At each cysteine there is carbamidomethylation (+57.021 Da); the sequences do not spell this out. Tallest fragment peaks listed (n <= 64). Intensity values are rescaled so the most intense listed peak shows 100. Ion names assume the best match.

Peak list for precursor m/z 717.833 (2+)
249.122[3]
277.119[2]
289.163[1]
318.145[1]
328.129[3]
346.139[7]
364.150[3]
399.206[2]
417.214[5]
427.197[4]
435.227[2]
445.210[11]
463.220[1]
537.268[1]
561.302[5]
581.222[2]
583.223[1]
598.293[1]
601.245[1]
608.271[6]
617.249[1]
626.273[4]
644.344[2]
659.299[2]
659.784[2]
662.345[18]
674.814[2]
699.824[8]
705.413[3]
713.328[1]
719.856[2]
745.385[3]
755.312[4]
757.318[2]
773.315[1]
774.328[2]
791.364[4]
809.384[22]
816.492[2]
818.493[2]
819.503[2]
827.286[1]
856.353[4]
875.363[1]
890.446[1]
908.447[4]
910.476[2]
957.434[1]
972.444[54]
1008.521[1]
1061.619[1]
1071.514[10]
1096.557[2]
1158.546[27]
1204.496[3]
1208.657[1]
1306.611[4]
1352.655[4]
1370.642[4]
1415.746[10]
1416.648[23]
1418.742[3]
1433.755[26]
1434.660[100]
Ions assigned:
y4	561.302
y5 +T	662.345
y6 +M(ox)	809.384
y7 +Y	972.444
y8 +V	1071.514
y9 +S	1158.546
b2 +EF	277.119
b3 +S	364.150
b4 +V	463.220
b5 +Y	626.273
b6 +M(ox)	773.315
y5-H2O	644.344
y6-CH4SO	745.385
y6-H2O	791.364
y7-CH4SO	908.447
b3-H2O	346.139
b4-H2O	445.210
b5-H2O	608.271
b6-H2O	755.312
b7-H2O	856.353
a2	249.122
a4	435.227
p	1434.660
Peptide: EFSVYM(ox)TK(hib)DGR (confidence 90%)
Mods: oxidation on M6 and hydroxyisobutyrylation on K8
Backbone bonds with an ion: 6 of 10
Source protein: Aspartate aminotransferase, mitochondrial (Got2, P05202)
Residues: 397-407
Observed mass: 1433.651 Da

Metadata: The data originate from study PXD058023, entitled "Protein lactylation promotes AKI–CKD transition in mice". The sample was taken from Mus musculus. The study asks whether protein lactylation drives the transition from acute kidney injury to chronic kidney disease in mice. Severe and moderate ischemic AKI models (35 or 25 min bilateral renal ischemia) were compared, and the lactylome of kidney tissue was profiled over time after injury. Experimental condition: material: kidney. The proteins underwent trypsin digestion. For these measurements the instrument was timsTOF Pro. Multiply charged fragments may be listed at their singly charged m/z, since the data were charge-deconvoluted.